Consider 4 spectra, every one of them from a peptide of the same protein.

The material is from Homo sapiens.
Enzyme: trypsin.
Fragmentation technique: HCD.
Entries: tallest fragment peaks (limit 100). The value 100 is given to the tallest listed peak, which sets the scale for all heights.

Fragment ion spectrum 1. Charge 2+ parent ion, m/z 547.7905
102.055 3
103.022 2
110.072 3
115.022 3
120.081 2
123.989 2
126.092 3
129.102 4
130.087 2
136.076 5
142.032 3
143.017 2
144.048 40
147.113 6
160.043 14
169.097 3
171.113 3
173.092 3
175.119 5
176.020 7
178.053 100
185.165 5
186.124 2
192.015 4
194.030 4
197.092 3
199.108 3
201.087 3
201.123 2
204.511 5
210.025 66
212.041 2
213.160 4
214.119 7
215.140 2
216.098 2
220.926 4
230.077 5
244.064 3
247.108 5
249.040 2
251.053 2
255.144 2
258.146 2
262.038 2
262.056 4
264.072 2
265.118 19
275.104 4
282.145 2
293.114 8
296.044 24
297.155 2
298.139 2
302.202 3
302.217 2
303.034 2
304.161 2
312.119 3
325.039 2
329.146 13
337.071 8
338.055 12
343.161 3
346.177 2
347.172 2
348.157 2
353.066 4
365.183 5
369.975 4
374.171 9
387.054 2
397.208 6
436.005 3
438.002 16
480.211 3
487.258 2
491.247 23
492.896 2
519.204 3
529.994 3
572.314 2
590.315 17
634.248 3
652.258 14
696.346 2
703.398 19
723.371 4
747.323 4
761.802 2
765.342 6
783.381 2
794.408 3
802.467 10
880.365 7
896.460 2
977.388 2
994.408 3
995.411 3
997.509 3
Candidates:
1. EYVLVSQEK 99%
Fragment matches:
102.06	a1
129.10	y1-H2O
130.09	y1-NH3
136.08	Imm-Y
147.11	y1
258.15	y2-H2O
265.12	a2
275.10	b2-H2O
293.11	b2
374.17	b3-H2O
487.26	b4-H2O
491.25	y4
590.32	y5
703.40	y6
802.47	y7

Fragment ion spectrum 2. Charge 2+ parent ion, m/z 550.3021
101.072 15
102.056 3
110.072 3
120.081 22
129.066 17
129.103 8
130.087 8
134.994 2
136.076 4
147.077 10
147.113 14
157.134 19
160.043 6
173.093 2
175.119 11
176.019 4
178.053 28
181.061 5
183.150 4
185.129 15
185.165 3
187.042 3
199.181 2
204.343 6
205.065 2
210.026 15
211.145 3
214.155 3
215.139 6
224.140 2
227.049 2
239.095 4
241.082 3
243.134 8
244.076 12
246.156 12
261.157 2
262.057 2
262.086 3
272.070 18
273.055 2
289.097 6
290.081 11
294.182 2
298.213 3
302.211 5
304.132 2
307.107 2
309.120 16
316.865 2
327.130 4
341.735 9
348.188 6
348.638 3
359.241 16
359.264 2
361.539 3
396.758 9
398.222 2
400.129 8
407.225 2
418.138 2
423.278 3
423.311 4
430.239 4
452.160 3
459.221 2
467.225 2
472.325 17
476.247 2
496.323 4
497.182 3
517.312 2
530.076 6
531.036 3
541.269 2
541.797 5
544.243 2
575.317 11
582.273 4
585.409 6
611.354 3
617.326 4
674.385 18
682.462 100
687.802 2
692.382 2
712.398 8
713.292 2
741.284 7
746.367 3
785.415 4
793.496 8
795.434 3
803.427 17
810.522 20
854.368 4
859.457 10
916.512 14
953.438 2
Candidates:
1. EC[Carbamidomethyl]QPLLLAR 99%
Fragment matches:
101.07	Imm-Q
102.06	a1
175.12	y1
246.16	y2
262.09	a2
272.07	b2-H2O
290.08	b2
298.21	LLA internal
341.74	y6^2
359.24	y3
400.13	b3-H2O
418.14	b3
472.33	y4
497.18	b4-H2O
585.41	y5
682.46	y6
793.50	y7-NH3
810.52	y7

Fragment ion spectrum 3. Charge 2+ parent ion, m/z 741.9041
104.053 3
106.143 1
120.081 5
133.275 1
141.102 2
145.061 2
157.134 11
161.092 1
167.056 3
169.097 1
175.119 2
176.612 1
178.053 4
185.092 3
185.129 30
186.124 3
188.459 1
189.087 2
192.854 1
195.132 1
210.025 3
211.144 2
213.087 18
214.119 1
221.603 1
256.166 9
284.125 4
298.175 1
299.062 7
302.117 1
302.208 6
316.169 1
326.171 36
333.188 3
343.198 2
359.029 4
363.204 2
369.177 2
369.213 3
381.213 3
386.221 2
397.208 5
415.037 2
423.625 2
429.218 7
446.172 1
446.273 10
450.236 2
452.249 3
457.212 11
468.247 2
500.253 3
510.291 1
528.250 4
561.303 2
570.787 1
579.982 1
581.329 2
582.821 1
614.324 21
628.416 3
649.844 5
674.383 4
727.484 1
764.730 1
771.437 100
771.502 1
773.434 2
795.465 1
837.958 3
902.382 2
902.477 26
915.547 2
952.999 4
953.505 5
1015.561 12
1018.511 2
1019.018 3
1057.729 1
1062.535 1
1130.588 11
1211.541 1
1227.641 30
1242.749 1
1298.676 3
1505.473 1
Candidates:
1. ALAPDLMPLDLSAR 99%
Fragment matches:
104.05	Imm-M
141.10	AP-CO internal
157.13	a2
169.10	AP internal
175.12	y1
185.09	PD-CO internal
185.13	b2
211.14	PL internal
213.09	PD internal
256.17	b3
284.13	APD internal
326.17	PDL internal
333.19	y3
386.22	y7^2
397.21	LAPD internal
446.27	y4
450.24	b5-H2O
457.21	PDLM internal
468.25	b5
561.30	y5
581.33	b6
614.32	y11^2
649.84	y12^2
674.38	y6
771.44	y7
902.48	y8
1015.56	y9
1130.59	y10
1227.64	y11
1298.68	y12

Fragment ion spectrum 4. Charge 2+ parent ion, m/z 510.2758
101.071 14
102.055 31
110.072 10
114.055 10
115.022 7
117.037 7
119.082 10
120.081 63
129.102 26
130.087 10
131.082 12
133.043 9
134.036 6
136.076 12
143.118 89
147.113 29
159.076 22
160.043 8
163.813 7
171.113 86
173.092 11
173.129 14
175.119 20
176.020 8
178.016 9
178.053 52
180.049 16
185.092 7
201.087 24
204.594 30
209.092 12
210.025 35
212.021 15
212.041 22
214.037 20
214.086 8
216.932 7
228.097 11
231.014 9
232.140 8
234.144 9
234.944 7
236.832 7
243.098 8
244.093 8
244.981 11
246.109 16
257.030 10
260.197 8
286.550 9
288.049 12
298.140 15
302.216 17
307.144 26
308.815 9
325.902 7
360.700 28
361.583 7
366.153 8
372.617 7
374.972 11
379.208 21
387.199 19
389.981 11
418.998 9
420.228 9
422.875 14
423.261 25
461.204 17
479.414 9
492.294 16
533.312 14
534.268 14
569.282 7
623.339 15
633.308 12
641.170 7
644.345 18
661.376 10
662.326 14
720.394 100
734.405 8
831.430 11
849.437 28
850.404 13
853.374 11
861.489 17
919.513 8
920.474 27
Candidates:
1. VAEPAEYLK 99%
Fragment matches:
102.06	Imm-E
129.10	y1-H2O
130.09	y1-NH3
136.08	Imm-Y
143.12	a2
147.11	y1
171.11	b2
260.20	y2
298.14	AEP internal
360.70	y6^2
423.26	y3
461.20	PAEY internal
623.34	y5
720.39	y6
831.43	y7-H2O
849.44	y7
920.47	y8

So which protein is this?
Zinc finger protein 516 (ZNF516, Q92618).

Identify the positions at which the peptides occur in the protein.
VAEPAEYLK (427-435), EYVLVSQEK (455-463), ALAPDLMPLDLSAR (725-738), ECQPLLLAR (826-834).

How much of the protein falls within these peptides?
Coverage by residue: 41 of 1163 (4%).